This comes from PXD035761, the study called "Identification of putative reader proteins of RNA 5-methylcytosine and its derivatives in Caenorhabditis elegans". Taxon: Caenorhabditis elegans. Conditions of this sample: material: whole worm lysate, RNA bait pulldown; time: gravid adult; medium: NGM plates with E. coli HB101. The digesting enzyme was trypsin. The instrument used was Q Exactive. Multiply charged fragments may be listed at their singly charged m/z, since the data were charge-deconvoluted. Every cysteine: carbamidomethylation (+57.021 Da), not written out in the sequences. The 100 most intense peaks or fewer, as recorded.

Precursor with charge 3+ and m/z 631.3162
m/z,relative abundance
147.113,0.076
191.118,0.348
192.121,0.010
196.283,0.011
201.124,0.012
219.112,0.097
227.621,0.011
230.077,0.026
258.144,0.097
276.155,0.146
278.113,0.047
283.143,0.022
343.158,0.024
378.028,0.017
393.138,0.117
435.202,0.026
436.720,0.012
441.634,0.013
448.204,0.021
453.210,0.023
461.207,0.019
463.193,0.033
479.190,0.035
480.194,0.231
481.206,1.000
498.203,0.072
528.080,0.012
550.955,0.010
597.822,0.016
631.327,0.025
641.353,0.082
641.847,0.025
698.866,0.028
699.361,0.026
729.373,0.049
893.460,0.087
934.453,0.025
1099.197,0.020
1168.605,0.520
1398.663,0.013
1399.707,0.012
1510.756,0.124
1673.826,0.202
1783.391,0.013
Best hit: AFYNDLPWRPAIGDEK
Match confidence: 99%
Chemical formula: C88H126N22O25; Theoretical neutral mass: 1890.9264 Da; Explained intensity: 53%; Bond coverage: 9 of 15; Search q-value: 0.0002
Identified fragments: 147.113 y1 | 191.118 a2 | 192.121 a2 isotope | 219.112 b2 | 230.077 ND internal | 258.144 y2-H2O | 276.155 y2 | 278.113 YN internal | 343.158 NDL internal | 393.138 YND internal | 448.204 y4 | 479.190 b4-NH3 | 641.353 y11(2+) | 698.866 y12(2+) | 729.373 y7 | 1168.605 y10 | 1510.756 y13 | 1673.826 y14